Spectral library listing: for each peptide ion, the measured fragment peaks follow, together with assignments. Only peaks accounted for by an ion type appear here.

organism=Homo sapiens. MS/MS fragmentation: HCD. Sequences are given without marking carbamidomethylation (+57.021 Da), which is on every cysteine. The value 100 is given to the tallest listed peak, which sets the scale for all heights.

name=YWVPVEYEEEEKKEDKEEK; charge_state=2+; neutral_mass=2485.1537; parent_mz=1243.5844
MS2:
350.149:100% [b2]
1019.479:85% [y16^2]
322.155:25% [a2]
1069.019:18% [y17^2]
2037.969:18% [y16]
136.076:16% [imm(Y)]
326.170:16% [int PVE]
1010.474:15% [y16-18^2]
533.292:14% [y4]
905.449:13% [y7]
169.133:11% [int VP-28]
197.128:10% [int VP]
129.102:10% [y1-18]
777.357:9% [y6]
1234.562:8% [precursor-18^2]
648.317:5% [y5]
489.231:5% [int PVEY]
276.156:4% [y2]
1033.543:4% [y8]
405.196:4% [y3]
387.190:4% [y3-18]
912.404:4% [y14-18^2]
1549.697:4% [y12]
258.143:3% [y2-18]
1420.681:3% [y11]
147.113:3% [y1]
Estimated probability: 99%

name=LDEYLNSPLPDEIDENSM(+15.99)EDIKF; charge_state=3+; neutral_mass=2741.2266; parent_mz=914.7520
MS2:
294.181:100% [y2]
342.129:60% [int PDE]
245.077:58% [int DE]
120.081:47% [imm(F)]
1243.526:43% [y10]
849.367:37% [y14^2]
229.119:35% [b2]
521.224:33% [b4]
358.160:32% [b3]
999.445:31% [y8]
570.243:30% [int PDEID]
213.087:26% [int PD]
217.082:25% [int DE-28]
1045.514:24% [b9]
408.141:23% [int DEY]
1028.502:22% [b9-17]
634.317:21% [b5]
835.391:21% [b7]
1179.523:21% [y10-64]
1128.488:20% [y9]
885.415:20% [y7]
407.268:19% [y3]
277.154:19% [y2-17]
817.373:17% [b7-18]
840.855:16% [y14-17^2]
818.359:16% [b7-17]
455.214:15% [int LPDE]
1697.707:14% [y14]
136.076:14% [imm(Y)]
166.086:14% [y1]
731.328:13% [b6-17]
1027.512:13% [b9-18]
748.357:12% [b6]
840.357:12% [y14-18^2]
606.309:11% [a5]
522.293:11% [y4]
651.333:11% [y5]
493.226:11% [a4]
798.366:11% [y6]
Estimated probability: 99%

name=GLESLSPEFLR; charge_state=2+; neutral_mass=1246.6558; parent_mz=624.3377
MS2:
748.400:100% [y6]
143.118:95% [a2]
661.368:89% [y5]
171.113:45% [b2]
948.517:34% [y8]
435.273:24% [y3]
861.485:21% [y7]
175.119:19% [y1]
199.072:14% [int ES-18]
369.178:10% [b4-18]
312.156:9% [int LES-18]
173.129:8% [int SL-28]
201.124:7% [int SL]
564.316:6% [y4]
243.134:6% [int LE]
288.204:6% [y2]
374.172:6% [int PEF]
217.083:6% [int ES]
227.103:6% [int PE]
1077.558:6% [y9]
387.188:6% [b4]
300.156:6% [b3]
331.188:6% [y5^2]
731.378:5% [y6-17]
120.081:5% [imm(F)]
644.344:5% [y5-17]
730.390:4% [y6-18]
1059.551:4% [y9-18]
930.506:4% [y8-18]
418.246:4% [y3-17]
482.262:3% [b5-18]
282.145:3% [b3-18]
330.166:3% [int LES]
314.135:3% [int SPE]
183.113:3% [int SL-18]
461.204:3% [int SPEF]
158.093:2% [y1-17]
Estimated probability: 99%

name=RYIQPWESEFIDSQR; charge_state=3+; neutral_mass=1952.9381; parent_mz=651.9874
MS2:
561.314:100% [b4]
505.236:47% [y4]
390.209:38% [y3]
765.389:36% [y6]
618.320:30% [y5]
284.139:28% [int PW]
120.081:22% [imm(F)]
533.320:20% [a4]
256.144:18% [int PW-28]
433.257:17% [b3]
981.462:17% [y8]
844.445:14% [b6]
175.119:13% [y1]
973.479:11% [b7]
413.181:9% [int PWE]
1110.497:9% [y9]
405.260:9% [a3]
159.092:7% [imm(W)]
217.081:7% [int ES]
281.161:6% [b4^2]
199.071:5% [int ES-18]
894.428:5% [y7]
544.287:4% [b4-17]
189.087:3% [int ES-28]
303.177:3% [y2]
422.726:3% [b6^2]
136.076:3% [imm(Y)]
320.172:2% [b2]
1189.556:2% [b9]
816.451:2% [a6]
876.423:2% [y7-18]
1043.511:2% [b8-18+i]
1042.513:2% [b8-18]
373.184:2% [y3-17]
500.211:2% [int PWES]
229.118:2% [int ID]
488.204:2% [y4-17]
286.151:2% [y2-17]
329.688:2% [b5^2]
1060.521:2% [b8]
364.150:2% [int SEF]
Estimated probability: 99%